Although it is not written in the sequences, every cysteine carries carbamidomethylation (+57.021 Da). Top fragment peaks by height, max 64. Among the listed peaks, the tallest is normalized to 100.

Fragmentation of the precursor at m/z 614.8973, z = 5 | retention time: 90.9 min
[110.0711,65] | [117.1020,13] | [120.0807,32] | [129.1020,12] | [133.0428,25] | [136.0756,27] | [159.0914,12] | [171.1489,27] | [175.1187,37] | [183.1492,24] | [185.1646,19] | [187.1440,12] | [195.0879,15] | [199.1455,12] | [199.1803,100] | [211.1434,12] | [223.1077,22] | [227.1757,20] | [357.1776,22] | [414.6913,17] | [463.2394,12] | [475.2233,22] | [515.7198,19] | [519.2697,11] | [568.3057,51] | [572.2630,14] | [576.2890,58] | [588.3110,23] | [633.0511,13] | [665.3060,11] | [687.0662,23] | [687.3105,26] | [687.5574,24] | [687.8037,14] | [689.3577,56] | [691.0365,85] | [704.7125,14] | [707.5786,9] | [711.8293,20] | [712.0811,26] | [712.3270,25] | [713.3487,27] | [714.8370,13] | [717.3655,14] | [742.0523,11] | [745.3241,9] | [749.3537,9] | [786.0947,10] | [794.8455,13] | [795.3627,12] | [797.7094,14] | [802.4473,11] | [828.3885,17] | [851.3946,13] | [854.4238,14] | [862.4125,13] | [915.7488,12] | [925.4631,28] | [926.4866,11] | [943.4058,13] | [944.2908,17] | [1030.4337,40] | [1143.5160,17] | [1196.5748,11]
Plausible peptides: {"LIVCGHGTLERDGVFCLLSDDHGASWR": "90%"}
Molecular formula: C132H204N40O41S2 | Theoretical neutral mass: 3069.4549 Da | Precursor mass error: -1.6 ppm | Bonds covered: 12 of 26 | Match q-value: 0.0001 | Protein match: Sialidase-1 (NEU1, Q99519) | Position in protein: 215-241 | Organism: Homo sapiens | Measured neutral mass: 3069.450 Da
Ion assignments:
| m/z | ion |
|---|---|
| 110.07 | imm H |
| 120.08 | imm F |
| 133.04 | imm C(cam) |
| 159.09 | imm W |
| 175.12 | y1 |
| 195.09 | internal GH |
| 199.18 | a2 |
| 227.18 | b2 |
| 357.18 | y6++ |
| 414.69 | y7++ |
| 515.72 | y9++ |
| 519.27 | y4 |
| 572.26 | y10++ |
| 576.29 | y5 |
| 713.35 | y6 |
| 797.71 | y21+++ |
| 862.41 | y23+++ |
| 915.75 | y24+++ |
| 943.41 | y8 |
| 1030.43 | y9 |
| 1143.52 | y10 |

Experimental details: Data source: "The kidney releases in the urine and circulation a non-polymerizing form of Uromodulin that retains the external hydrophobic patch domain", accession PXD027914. Sample from Homo sapiens. Experimental condition: material: urine; method: Orbitrap Exploris 480, FAIMS 3 compensation voltages, 180 min gradient. Proteins were cut into peptides with trypsin. Ions fragmented via HCD.